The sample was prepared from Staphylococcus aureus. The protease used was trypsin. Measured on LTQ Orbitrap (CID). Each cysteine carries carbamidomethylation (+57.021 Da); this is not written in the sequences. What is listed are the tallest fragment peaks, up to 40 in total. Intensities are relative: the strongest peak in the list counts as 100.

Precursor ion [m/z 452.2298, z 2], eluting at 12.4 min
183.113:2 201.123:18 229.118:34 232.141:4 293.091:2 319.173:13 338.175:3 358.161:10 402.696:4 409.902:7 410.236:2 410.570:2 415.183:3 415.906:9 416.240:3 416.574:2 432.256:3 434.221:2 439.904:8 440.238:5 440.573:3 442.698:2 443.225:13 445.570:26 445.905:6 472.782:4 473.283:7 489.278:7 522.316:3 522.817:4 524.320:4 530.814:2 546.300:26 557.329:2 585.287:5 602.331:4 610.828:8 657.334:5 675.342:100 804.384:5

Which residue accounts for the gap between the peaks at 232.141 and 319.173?
A residue mass of 87.032, that of serine (S), matches the observed gap of 87.032.

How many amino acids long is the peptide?
Residue count: 9.

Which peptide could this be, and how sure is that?
1. VEEGGLSGR: very strong, 99%

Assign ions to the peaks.
201.123 (a2); 229.118 (b2); 232.141 (y2); 319.173 (y3); 338.175 (y7^2); 358.161 (b3); 402.696 (y8^2); 415.183 (b4); 432.256 (y4); 443.225 (parent-H2O^2); 489.278 (y5); 546.300 (y6); 585.287 (b6); 657.334 (y7-H2O); 675.342 (y7); 804.384 (y8)

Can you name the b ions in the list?
b2, b3, b4 and b6.